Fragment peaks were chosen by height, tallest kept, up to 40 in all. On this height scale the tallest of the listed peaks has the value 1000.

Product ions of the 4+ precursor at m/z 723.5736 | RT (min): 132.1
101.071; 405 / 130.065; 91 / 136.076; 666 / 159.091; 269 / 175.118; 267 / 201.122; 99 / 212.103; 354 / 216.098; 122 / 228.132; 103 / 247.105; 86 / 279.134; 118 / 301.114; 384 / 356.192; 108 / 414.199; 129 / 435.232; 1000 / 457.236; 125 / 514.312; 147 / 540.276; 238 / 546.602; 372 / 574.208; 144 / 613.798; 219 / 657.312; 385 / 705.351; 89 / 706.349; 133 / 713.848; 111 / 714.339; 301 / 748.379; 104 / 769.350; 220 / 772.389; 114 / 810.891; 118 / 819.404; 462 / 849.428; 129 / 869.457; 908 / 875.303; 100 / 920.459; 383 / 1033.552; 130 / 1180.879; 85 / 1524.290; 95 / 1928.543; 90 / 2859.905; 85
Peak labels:
175.12 → y1 +R
514.31 → y4 +PNK
869.46 → y8
435.23 → y8^2
613.80 → y12^2
657.31 → y13^2 +S
713.85 → y14^2 +L
819.40 → y16^2 +PN
546.60 → y16^3
574.21 → b5
875.30 → b7 +WD
705.35 → y14-NH3^2
810.89 → y16-NH3^2
201.12 → internal-LS
212.10 → internal-NP
216.10 → internal-TN
228.13 → internal-NL
301.11 → internal-QGD
101.07 → imm(Q)
136.08 → imm(Y)
159.09 → imm(W)
Matches:
- NDQDTWDYTNPNLSGQGDPGSNPNKR via the M+1 peak	fairly high
Elemental formula: C119H176N38O47 | Calculated monoisotopic mass: 2889.2550 Da | Explained intensity: 71% | Backbone bonds with an ion: 9 of 25 | Precursor neutral mass: 2890.265 Da (M+1 peak) | Residues the ladder does not order: N1-T5, W6-D7, Y8-N10, P11-N12, G15-D18, P19-N22, P23-K25

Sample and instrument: Organism(s): Homo sapiens. The sample: fraction: 09. Proteins were cut into peptides with trypsin. Fragmented using HCD.